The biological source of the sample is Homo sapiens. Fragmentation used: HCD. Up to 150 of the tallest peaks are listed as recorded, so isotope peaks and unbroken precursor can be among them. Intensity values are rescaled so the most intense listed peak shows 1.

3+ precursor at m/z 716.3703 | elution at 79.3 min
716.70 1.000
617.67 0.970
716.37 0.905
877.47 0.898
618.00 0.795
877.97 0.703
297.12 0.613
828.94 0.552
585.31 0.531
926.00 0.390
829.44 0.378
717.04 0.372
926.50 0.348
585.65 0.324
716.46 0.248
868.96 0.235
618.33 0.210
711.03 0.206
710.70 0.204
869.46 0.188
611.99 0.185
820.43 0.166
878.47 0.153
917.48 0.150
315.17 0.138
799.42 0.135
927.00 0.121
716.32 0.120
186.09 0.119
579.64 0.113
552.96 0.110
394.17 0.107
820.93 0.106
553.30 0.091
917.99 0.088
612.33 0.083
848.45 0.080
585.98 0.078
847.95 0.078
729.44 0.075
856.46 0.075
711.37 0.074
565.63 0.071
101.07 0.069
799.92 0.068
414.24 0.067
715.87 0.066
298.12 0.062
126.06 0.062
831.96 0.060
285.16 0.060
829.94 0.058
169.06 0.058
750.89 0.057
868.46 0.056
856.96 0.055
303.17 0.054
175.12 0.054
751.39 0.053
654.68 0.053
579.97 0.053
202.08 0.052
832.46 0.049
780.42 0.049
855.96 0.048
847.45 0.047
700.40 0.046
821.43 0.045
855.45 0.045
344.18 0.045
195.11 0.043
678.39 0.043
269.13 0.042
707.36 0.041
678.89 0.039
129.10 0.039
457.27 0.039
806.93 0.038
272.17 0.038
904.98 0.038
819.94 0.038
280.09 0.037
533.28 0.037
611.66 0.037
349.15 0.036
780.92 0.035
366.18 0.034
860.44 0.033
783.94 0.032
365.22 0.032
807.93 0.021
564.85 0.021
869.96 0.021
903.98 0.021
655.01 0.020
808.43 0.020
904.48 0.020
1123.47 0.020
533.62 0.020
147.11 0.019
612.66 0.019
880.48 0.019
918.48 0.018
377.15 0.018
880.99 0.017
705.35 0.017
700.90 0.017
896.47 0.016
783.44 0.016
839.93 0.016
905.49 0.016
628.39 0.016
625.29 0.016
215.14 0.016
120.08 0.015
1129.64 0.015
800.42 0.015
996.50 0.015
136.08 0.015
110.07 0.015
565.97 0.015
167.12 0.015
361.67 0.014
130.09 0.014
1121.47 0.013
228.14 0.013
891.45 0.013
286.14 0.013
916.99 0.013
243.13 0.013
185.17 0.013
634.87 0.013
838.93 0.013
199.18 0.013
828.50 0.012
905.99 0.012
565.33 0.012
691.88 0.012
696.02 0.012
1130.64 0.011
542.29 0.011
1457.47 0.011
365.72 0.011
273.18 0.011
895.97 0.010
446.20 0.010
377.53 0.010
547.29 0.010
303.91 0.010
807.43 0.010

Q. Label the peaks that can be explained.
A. 175.12 [y1], 272.17 [y2], 628.39 [y5], 729.44 [y6], 365.22 [y6^2], 828.50 [y7], 1129.64 [y10], 565.33 [y10^2], 700.40 [y12^2], 780.42 [y13^2], 828.94 [y14^2], 877.47 [y15^2], 926.00 [y16^2], 617.67 [y16^3], 169.06 [b2], 297.12 [b3], 394.17 [b4], 691.88 [y12-NH3^2], 819.94 [y14-H2O^2], 820.43 [y14-NH3^2], 868.46 [y15-H2O^2], 868.96 [y15-NH3^2], 916.99 [y16-H2O^2], 917.48 [y16-NH3^2], 280.09 [b3-NH3], 377.15 [b4-NH3], 269.13 [a3], 366.18 [a4], 710.70 [precursor-NH3^3], 716.37 [precursor^3], 167.12 [int(PP-CO)], 186.09 [int(GQ)], 195.11 [int(PP)], 625.29 [int(PPC[Carbamidomethyl]NR)], 101.07 [immonium Q], 120.08 [immonium F], 273.18 [y2+i], 298.12 [b3+i], 365.72 [y6^2+i], 618.00 [y16^3+i], 618.33 [y16^3+2i], 700.90 [y12^2+i], 711.03 [precursor-NH3^3+i], 711.37 [precursor-NH3^3+2i], 716.70 [precursor^3+i], 717.04 [precursor^3+2i], 780.92 [y13^2+i], 820.93 [y14-NH3^2+i], 821.43 [y14-NH3^2+2i], 829.44 [y14^2+i], 829.94 [y14^2+2i], 869.46 [y15-NH3^2+i], 869.96 [y15-NH3^2+2i], 877.97 [y15^2+i], 878.47 [y15^2+2i], 917.99 [y16-NH3^2+i], 918.48 [y16-NH3^2+2i], 926.50 [y16^2+i], 927.00 [y16^2+2i], 1130.64 [y10+i]

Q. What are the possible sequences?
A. [Gln->pyro-Glu]-QGQPPPC[Carbamidomethyl]NRPGFVTVTRPR
ID confidence: near certain